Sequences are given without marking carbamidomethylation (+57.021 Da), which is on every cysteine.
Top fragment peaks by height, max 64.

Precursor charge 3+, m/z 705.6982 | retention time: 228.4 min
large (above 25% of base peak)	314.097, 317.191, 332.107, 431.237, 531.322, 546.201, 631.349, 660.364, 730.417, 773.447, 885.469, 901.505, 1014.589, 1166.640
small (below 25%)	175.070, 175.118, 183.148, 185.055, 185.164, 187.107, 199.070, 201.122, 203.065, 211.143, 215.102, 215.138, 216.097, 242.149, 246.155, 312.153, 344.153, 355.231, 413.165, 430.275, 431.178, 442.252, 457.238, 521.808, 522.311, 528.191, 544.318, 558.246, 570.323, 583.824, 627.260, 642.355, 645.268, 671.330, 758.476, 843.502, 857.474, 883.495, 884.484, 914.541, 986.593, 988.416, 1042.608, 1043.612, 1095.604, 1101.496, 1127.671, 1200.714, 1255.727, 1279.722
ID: DSEVDVSQQLLQLETLAAR, probability 0.99
PTMs: none | Chemical formula: C89H151N25O34 | Calculated mass: 2114.0855 Da | Precursor error: -6.0 ppm | Matched intensity: 69% | Residues whose order the peaks leave open: D1-S2, S7-Q8
Fragment assignments: 175.07 (a2); 175.12 (y1); 185.06 (b2-H2O); 187.11 (internal-VS); 203.07 (b2); 215.10 (internal-VD); 215.14 (internal-TL); 216.10 (internal-SQ); 242.15 (internal-QL); 246.16 (y2); 314.10 (b3-H2O); 317.19 (y3); 332.11 (b3); 344.15 (internal-SQQ); 355.23 (internal-QLL); 413.17 (b4-H2O); 430.28 (y4); 431.18 (b4); 442.25 (y8-H2O++); 457.24 (internal-SQQL); 528.19 (b5-H2O); 531.32 (y5); 546.20 (b5); 627.26 (b6-H2O); 642.36 (y6-H2O); 645.27 (b6); 660.36 (y6); 773.45 (y7); 883.50 (y8-H2O); 884.48 (y8-NH3); 901.51 (y8); 988.42 (b9); 1014.59 (y9); 1101.50 (b10); 1127.67 (y10); 1255.73 (y11)

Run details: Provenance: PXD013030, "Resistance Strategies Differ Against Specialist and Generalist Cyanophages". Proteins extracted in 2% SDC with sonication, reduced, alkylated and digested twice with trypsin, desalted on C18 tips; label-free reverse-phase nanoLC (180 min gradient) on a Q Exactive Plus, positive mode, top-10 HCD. Sample conditions: organism: Synechococcus; treatment: cyanophage infection. Proteins were digested with trypsin. Peptide fragmentation: HCD.